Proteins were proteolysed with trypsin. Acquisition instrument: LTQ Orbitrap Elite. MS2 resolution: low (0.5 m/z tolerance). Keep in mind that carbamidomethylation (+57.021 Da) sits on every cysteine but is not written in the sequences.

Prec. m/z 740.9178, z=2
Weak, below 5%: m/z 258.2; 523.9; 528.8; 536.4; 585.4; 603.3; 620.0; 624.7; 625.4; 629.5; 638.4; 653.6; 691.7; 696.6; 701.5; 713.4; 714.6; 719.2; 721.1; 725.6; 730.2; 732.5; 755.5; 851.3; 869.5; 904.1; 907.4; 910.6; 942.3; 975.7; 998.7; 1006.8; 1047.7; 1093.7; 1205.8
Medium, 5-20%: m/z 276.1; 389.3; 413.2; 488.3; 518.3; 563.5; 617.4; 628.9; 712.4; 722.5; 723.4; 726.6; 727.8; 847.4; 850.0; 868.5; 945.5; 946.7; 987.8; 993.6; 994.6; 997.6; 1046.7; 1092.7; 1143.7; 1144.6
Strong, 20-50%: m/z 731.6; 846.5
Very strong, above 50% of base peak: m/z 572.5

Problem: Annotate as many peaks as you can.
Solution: 276.1 [y(2)] | 389.3 [y(3)] | 488.3 [y(4)] | 731.6 [y(6)] | 846.5 [y(7)] | 945.5 [y(8)] | 1046.7 [y(9)] | 523.9 [y(9)++] | 1143.7 [y(10)] | 572.5 [y(10)++] | 628.9 [y(11)++] | 536.4 [b(5)] | 993.6 [b(9)] | 1092.7 [b(10)] | 1205.8 [b(11)] | 258.2 [y(2)-H2O] | 585.4 [y(5)-H2O] | 563.5 [y(10)-H2O++] | 518.3 [b(5)-H2O] | 617.4 [b(6)-H2O] | 975.7 [b(9)-H2O] | 722.5 [a(7)] | 847.4 [y(7) 13C] | 946.7 [y(8) 13C] | 994.6 [b(9) 13C] | 1047.7 [y(9) 13C] | 1093.7 [b(10) 13C] | 1144.6 [y(10) 13C]

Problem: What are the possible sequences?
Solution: (-17.03)-QLLPTVDKDVIEK (99%)

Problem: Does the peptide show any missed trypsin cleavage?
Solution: Missed cleavages: 1; C-terminal to K8.

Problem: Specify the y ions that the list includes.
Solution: y2, y3, y4, y6, y7, y8, y9, y10 and y11.